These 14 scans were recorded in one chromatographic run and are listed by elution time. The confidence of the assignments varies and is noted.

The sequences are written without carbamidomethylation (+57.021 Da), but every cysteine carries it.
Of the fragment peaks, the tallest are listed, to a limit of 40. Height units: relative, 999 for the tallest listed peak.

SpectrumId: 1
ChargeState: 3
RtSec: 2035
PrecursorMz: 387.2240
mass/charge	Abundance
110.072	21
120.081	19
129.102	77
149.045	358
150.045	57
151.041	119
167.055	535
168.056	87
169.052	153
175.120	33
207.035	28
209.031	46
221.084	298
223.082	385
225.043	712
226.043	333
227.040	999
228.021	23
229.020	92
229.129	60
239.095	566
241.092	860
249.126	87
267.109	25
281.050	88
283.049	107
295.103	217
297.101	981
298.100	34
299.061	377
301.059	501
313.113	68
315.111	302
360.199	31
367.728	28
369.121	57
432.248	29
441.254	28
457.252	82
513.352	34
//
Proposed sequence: KFKPTTPGQR (good, 90%)
Ion assignments: y_4 at 457.252, y_4²⁺ at 229.129, y_1 at 175.120, y_3 at 360.199, immonium F at 120.081

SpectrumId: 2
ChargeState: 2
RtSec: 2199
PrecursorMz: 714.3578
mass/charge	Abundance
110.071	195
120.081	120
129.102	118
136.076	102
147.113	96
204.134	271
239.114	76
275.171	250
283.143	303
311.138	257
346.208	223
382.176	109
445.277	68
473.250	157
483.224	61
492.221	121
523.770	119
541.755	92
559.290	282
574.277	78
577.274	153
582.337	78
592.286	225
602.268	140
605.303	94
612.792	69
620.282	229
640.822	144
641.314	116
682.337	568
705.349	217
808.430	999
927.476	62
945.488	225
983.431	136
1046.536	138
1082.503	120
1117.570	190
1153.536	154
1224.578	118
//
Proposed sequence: FYATHPEHVAAGK (firm, 99%)
Ion assignments: y_8 at 808.430, a_2 at 283.143, y_11²⁺ at 559.290, y_2 at 204.134, b_2 at 311.138, y_3 at 275.171, b_5 at 620.282, a_5 at 592.286, y_9 at 945.488, y_4 at 346.208, p-H2O²⁺ at 705.349, immonium H at 110.071, y_11 at 1117.570, y_9²⁺ at 473.250, b_10 at 1153.536, b_10²⁺ at 577.274, y_12²⁺ at 640.822, b_5-H2O at 602.268, y_10 at 1046.536, b_8 at 983.431, b_8²⁺ at 492.221, b_9 at 1082.503, immonium F at 120.081, y_10²⁺ at 523.770, b_11 at 1224.578, y_1-H2O at 129.102, b_3 at 382.176, immonium Y at 136.076, y_1 at 147.113, PEHVAA internal at 605.303, b_9²⁺ at 541.755, y_6 at 582.337, TH internal at 239.114, b_11²⁺ at 612.792, y_5 at 445.277, y_9-H2O at 927.476, b_4 at 483.224

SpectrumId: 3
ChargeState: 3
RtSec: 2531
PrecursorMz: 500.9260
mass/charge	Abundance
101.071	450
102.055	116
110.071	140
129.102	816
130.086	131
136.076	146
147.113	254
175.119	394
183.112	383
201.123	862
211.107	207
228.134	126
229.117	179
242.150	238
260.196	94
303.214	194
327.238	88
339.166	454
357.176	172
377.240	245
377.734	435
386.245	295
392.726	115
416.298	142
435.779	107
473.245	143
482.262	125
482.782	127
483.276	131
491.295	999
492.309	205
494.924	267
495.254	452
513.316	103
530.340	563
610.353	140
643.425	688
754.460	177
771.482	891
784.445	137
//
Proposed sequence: QGKYDDAIKAYTK (good, 90%)
Ion assignments: y_1-H2O at 129.102, p-NH3³⁺ at 495.254, a_1 at 101.071, p-H2O³⁺ at 494.924, y_1 at 147.113, immonium Y at 136.076, y_5 at 610.353, y_1-NH3 at 130.086, y_4 at 482.262

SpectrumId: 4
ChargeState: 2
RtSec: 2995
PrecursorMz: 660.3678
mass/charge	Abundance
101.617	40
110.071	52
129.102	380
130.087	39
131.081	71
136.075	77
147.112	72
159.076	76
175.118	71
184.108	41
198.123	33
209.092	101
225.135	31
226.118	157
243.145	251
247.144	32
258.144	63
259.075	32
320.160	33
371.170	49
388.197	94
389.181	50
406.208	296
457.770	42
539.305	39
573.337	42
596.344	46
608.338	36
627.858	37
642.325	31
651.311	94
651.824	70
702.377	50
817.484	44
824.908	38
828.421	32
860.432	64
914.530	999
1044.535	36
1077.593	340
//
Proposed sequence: NKYPSTEVILR (good, 90%)
Ion assignments: y_8 at 914.530, y_9 at 1077.593, b_3 at 406.208, b_2 at 243.145, b_2-NH3 at 226.118, b_3-H2O at 388.197, immonium Y at 136.075, y_1 at 175.118, b_3-NH3 at 389.181, y_7 at 817.484, y_8²⁺ at 457.770, y_9²⁺ at 539.305, b_2-H2O at 225.135

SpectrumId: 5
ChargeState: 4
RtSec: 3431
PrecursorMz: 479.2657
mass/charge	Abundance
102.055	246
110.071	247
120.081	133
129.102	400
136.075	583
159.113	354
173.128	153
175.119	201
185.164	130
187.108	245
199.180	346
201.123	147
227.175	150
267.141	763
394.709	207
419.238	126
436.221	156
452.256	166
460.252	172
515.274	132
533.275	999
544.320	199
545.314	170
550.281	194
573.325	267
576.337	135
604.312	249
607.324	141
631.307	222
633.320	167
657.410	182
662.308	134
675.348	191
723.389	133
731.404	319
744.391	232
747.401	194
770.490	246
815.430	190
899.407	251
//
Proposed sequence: IVEKYGINHISTGDVLR (tentative, 60%)
Ion assignments: immonium Y at 136.075, immonium H at 110.071, immonium E at 102.055, y_1 at 175.119, y_7 at 747.401, a_2 at 185.164

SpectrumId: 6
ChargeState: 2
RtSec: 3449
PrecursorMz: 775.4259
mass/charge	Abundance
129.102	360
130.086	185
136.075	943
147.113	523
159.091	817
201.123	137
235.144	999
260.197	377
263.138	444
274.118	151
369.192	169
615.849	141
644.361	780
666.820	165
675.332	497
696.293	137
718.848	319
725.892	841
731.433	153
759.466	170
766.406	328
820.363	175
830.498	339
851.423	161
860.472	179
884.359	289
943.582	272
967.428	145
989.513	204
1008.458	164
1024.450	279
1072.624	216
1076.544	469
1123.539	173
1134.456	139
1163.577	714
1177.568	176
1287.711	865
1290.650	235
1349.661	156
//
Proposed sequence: VYGGTELAKEEILK (firm, 99%)
Ion assignments: a_2 at 235.144, immonium Y at 136.075, y_12 at 1287.711, y_13²⁺ at 725.892, y_12²⁺ at 644.361, y_1 at 147.113, b_2 at 263.138, y_2 at 260.197, y_1-H2O at 129.102, y_7 at 830.498, y_8 at 943.582, b_12 at 1290.650, y_9 at 1072.624, y_1-NH3 at 130.086, b_11 at 1177.568, y_6 at 759.466, y_11²⁺ at 615.849
Another precursor seems to contribute: LSWSSEEVDEKLK, 2+, precursor 775.39. Ions: b_2 at 201.123, y_6 at 731.433, y_7 at 860.472, y_8 at 989.513, y_9 at 1076.544, y_10 at 1163.577, y_11 at 1349.661

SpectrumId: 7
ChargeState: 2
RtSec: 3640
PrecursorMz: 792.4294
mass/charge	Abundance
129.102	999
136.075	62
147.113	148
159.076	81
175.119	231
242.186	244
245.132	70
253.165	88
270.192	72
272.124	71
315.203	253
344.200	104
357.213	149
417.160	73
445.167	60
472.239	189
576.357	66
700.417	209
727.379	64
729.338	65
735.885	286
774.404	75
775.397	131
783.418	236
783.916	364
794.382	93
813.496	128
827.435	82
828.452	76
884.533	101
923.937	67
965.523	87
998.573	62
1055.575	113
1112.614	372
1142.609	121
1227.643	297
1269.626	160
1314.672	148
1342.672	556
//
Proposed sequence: LKDNGGNAINLDALR (good, 90%)
Ion assignments: y_13 at 1342.672, p-NH3²⁺ at 783.916, y_12 at 1227.643, y_14²⁺ at 735.885, b_2 at 242.186, p-H2O²⁺ at 783.418, y_1 at 175.119, b_3 at 357.213, y_2-H2O at 270.192, y_14-NH3²⁺ at 727.379

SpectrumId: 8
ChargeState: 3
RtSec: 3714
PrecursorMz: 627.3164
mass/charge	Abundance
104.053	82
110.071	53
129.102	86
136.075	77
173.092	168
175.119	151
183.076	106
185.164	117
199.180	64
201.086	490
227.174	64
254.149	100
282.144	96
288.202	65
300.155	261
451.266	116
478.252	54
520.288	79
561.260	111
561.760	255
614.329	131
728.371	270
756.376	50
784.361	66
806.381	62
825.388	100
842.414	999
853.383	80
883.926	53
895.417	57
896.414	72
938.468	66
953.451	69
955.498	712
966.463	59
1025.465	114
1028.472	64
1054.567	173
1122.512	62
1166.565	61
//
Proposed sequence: IGDTVEVYIENQEDKK (tentative, 60%)
Ion assignments: y_1-H2O at 129.102, immonium Y at 136.075, y_9 at 1166.565, y_15²⁺ at 883.926
Another precursor seems to contribute: EAVINNYYIR, 2+, precursor 627.82. Ions: y_1 at 175.119, b_2 at 201.086, y_2 at 288.202, b_3 at 300.155, y_3 at 451.266, y_4 at 614.329, y_5 at 728.371, y_6 at 842.414, y_7 at 955.498, y_8 at 1054.567

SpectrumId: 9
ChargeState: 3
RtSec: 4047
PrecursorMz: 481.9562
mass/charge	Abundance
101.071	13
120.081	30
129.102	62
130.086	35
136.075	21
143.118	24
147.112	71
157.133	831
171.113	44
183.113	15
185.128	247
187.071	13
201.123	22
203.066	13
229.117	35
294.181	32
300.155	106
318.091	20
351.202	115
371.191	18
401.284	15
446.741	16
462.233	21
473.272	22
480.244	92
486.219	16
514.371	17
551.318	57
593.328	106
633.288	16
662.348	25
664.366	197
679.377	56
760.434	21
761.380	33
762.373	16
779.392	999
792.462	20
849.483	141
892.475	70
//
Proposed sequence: KDFNLKLEVPLK (tentative, 60%)
Ion assignments: y_1 at 147.112, y_1-H2O at 129.102, y_1-NH3 at 130.086, immonium F at 120.081
Another precursor seems to contribute: ALDALEGFK, 2+, precursor 482.26. Ions: b_2 at 185.128, y_2 at 294.181, b_3 at 300.155, y_3 at 351.202, b_4 at 371.191, y_4 at 480.244, y_5 at 593.328, y_6 at 664.366, y_7 at 779.392, y_8 at 892.475

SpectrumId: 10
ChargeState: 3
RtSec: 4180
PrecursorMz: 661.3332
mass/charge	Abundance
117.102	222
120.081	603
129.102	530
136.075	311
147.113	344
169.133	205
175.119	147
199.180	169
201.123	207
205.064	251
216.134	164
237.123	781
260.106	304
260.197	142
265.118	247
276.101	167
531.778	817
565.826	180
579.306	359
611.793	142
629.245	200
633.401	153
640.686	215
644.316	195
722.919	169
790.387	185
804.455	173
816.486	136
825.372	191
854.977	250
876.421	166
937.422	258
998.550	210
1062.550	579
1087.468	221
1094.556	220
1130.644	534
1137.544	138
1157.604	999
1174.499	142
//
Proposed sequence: TYSYNPVPDDAEELIKK (good, 90%)
Ion assignments: y_10 at 1157.604, a_2 at 237.123, y_1-H2O at 129.102, y_10²⁺ at 579.306, y_1 at 147.113, immonium Y at 136.075, b_2 at 265.118, b_7 at 825.372

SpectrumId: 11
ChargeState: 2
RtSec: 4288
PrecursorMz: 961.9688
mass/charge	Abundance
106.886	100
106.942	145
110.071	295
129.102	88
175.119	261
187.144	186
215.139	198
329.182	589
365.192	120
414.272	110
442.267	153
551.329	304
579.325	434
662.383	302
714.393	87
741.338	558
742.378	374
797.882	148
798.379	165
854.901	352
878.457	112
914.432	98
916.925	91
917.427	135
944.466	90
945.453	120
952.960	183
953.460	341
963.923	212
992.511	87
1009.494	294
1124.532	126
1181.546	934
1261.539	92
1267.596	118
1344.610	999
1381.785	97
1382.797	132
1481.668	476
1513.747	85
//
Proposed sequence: TINLHYGDMTDSSSLIR (firm, 99%)
Ion assignments: y_12 at 1344.610, y_11 at 1181.546, b_3 at 329.182, y_13²⁺ at 741.338, y_13 at 1481.668, b_5 at 579.325, y_15²⁺ at 854.901, p-NH3²⁺ at 953.460, a_5 at 551.329, y_6 at 662.383, immonium H at 110.071, y_9 at 1009.494, y_1 at 175.119, b_2 at 215.139, a_2 at 187.144, p-H2O²⁺ at 952.960, y_14²⁺ iso1 at 798.379, b_4 at 442.267, y_14²⁺ at 797.882, y_10 at 1124.532, NLH internal at 365.192, y_8 at 878.457, a_4 at 414.272, b_8 at 914.432

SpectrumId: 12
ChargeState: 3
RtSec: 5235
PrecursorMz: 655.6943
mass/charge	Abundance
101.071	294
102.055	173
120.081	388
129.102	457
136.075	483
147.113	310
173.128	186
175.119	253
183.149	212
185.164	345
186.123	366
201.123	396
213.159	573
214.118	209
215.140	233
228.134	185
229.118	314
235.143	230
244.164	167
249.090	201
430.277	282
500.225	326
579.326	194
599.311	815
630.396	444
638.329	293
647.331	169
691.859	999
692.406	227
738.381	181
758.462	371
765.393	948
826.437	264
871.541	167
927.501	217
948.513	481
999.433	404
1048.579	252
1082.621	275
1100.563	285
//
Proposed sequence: ITSIYEGTTQLQTVAAIR (good, 90%)
Ion assignments: immonium Y at 136.075, y_6 at 630.396, y_7 at 758.462, immonium Q at 101.071, y_4 at 430.277, y_10-H2O at 1082.621, y_1 at 175.119, b_2 at 215.140, immonium E at 102.055, y_8 at 871.541

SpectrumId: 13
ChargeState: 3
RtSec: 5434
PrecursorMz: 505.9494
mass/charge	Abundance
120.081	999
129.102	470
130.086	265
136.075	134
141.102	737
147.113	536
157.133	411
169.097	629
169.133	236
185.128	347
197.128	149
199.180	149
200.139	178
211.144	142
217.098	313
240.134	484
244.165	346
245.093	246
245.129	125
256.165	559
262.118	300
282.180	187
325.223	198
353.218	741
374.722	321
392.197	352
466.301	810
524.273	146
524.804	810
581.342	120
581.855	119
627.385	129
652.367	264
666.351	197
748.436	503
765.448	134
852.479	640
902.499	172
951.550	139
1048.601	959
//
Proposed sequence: GIDIMRQNTNIIK (tentative, 60%)
Ion assignments: y_1 at 147.113, y_1-H2O at 129.102, y_4²⁺ at 244.165, y_1-NH3 at 130.086

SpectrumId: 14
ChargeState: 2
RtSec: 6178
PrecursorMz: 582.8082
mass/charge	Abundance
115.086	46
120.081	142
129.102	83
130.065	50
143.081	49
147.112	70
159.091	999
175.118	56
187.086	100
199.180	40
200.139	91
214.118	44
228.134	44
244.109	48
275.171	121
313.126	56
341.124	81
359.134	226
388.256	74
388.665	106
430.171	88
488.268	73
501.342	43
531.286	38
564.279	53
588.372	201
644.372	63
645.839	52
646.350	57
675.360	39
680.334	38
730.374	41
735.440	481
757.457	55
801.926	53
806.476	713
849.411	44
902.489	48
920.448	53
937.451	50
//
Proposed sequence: DGWAFSLLGAK (firm, 99%)
Ion assignments: immonium W at 159.091, y_8 at 806.476, y_7 at 735.440, b_3 at 359.134, y_6 at 588.372, immonium F at 120.081, y_3 at 275.171, y_2-H2O at 200.139, b_4 at 430.171, y_1-H2O at 129.102, b_3-H2O at 341.124, y_4 at 388.256, y_9-NH3²⁺ at 488.268, y_1 at 147.112, GW internal at 244.109, y_5 at 501.342
Another precursor seems to contribute: IKVEEMVAGDIGCTVK, 3+, precursor 583.63. Ions: y_5 at 564.279, b_6 at 730.374, y_8 at 849.411, y_9 at 920.448

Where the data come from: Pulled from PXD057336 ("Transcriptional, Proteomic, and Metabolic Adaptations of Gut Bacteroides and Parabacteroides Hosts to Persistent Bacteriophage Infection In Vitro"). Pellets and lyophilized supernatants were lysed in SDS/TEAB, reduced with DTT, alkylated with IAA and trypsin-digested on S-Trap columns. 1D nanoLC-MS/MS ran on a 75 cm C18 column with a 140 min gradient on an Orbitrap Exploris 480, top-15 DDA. The digest was prepared with trypsin. Peptides were fragmented with HCD and the spectra were recorded on Orbitrap Exploris 480.